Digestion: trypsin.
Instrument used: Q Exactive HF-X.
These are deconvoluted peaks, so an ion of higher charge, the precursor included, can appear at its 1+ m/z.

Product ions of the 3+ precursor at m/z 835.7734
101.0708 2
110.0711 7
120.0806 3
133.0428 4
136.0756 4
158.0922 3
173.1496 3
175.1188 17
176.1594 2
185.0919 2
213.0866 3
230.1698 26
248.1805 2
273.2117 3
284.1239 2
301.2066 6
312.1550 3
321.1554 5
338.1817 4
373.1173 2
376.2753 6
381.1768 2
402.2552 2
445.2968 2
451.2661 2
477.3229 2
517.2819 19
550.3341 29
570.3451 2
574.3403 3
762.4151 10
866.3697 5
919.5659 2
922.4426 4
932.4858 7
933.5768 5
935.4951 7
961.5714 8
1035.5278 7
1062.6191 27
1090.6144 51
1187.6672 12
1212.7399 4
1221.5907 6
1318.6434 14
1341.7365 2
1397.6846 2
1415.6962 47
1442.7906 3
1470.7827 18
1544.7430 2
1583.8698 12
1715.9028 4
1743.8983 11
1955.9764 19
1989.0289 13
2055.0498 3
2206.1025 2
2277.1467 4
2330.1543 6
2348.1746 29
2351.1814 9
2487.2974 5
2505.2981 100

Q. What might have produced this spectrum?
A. (tmt)-ATDSK(tmt)EPPGELC(cam)PDVLYR, very high

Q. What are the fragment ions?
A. 133.0428 = C(cam) immonium, 136.0756 = Y immonium, 158.0922 = y1-NH3, 175.1188 = y1, 185.0919 = internal PD-CO, 213.0866 = internal PD, 230.1698 = cleaved tag, 273.2117 = a1, 284.1239 = internal PGE, 301.2066 = b1, 312.1550 = internal PDV, 321.1554 = y2-NH3, 338.1817 = y2, 373.1173 = internal C(cam)PD, 381.1768 = internal EPPG, 402.2552 = b2, 445.2968 = internal SK(tmt), 451.2661 = y3, 517.2819 = b3, 550.3341 = y4, 574.3403 = internal SK(tmt)E, 762.4151 = y6, 922.4426 = y7, 933.5768 = a5, 961.5714 = b5, 1035.5278 = y8, 1062.6191 = a6, 1090.6144 = b6, 1187.6672 = b7, 1221.5907 = y10, 1318.6434 = y11, 1341.7365 = b9, 1397.6846 = y12-H2O, 1415.6962 = y12, 1442.7906 = a10, 1470.7827 = b10, 1544.7430 = y13, 1583.8698 = b11, 1715.9028 = a12, 1743.8983 = b12, 1955.9764 = b14, 1989.0289 = y15, 2055.0498 = b15, 2505.2981 = prec

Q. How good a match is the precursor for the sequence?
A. The calculated m/z equals 835.7735; accordingly, the error equals -0.1 ppm.